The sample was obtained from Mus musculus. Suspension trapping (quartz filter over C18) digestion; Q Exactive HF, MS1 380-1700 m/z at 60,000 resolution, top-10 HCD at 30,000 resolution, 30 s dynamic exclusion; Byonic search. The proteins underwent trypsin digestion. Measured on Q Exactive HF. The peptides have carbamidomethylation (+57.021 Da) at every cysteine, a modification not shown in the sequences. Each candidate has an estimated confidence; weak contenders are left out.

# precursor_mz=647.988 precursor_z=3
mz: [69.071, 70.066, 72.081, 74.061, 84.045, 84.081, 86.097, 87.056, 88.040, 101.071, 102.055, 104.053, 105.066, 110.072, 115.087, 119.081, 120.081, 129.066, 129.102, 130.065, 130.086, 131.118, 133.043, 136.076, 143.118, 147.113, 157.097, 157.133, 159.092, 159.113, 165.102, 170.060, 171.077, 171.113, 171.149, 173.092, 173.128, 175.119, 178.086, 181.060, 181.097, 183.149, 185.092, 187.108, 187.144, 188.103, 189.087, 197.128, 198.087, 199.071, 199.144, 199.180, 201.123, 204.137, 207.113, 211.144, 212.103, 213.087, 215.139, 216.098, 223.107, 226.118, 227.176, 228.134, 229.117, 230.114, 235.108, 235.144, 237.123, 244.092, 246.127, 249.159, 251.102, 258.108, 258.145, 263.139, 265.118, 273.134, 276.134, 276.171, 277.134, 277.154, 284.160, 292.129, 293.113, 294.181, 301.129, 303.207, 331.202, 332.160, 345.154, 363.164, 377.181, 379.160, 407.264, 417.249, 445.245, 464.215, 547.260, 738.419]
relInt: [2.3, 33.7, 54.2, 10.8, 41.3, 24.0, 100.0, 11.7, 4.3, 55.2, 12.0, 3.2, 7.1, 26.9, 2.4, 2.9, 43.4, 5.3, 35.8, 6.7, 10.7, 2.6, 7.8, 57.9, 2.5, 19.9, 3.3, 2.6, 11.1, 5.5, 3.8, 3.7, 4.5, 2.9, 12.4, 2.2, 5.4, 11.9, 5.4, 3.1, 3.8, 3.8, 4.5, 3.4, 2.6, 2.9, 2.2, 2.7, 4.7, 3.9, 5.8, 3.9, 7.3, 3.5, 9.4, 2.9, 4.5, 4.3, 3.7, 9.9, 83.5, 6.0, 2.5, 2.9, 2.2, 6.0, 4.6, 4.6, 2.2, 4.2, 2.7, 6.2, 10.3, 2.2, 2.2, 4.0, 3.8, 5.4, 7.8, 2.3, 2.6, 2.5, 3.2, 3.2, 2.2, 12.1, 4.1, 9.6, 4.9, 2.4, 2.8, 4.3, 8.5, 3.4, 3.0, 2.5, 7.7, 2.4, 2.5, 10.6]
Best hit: not identified
Observed mass: 1940.942 Da